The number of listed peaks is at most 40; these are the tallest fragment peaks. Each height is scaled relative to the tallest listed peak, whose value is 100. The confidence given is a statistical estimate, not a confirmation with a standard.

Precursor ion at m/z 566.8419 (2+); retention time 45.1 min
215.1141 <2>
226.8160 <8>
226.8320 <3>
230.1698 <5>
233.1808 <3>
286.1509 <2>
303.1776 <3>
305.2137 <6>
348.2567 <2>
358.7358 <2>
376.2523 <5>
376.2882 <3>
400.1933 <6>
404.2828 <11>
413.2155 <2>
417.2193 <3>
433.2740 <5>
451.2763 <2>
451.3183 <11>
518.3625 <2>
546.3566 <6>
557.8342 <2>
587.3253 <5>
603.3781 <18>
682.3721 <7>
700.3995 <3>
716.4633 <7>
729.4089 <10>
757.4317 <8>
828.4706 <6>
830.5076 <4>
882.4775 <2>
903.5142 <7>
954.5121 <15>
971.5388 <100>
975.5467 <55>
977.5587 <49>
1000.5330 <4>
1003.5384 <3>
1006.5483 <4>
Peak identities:
* 303.1776 = y3+
* 417.2193 = y4+
* 587.3253 = y6+
* 757.4317 = y8+
* 376.2523 = b1+
* 433.2740 = b2+
* 546.3566 = b3+
* 603.3781 = b4+
* 716.4633 = b5+
* 830.5076 = b6+
* 215.1141 = y2-NH3+
* 286.1509 = y3-NH3+
* 400.1933 = y4-NH3+
* 348.2567 = a1+
* 518.3625 = a3+
* 557.8342 = parent-H2O++
* 305.2137 = whole tag
Peptide: [+304.2071]-AGIGINAGR
Confidence: high
PTMs: a TMTpro tag on the N-terminus
Precursor mass error: +0.7 ppm
Explained intensity: 22%
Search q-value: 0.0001
Observed mass: 1131.669 Da
Order not fixed by the main ion series: A7-R9

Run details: Cleavage enzyme: trypsin. The data come from Orbitrap Fusion Lumos.